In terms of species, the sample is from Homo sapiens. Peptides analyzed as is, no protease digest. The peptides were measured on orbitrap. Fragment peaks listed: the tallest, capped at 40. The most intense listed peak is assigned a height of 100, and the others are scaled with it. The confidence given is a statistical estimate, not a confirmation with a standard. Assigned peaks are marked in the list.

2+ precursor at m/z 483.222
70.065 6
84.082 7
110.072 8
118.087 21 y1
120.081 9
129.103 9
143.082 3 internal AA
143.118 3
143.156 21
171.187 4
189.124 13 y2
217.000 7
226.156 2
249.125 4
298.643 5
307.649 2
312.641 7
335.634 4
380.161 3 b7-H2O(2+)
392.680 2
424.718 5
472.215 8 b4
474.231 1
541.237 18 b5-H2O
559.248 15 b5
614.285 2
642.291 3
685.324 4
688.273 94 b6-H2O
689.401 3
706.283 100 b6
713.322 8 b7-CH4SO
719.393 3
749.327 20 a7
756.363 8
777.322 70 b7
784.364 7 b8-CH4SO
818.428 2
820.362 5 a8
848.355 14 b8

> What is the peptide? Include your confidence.
#1 READSM[+15.9949]AAV, 99%

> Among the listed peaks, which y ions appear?
y1 and y2.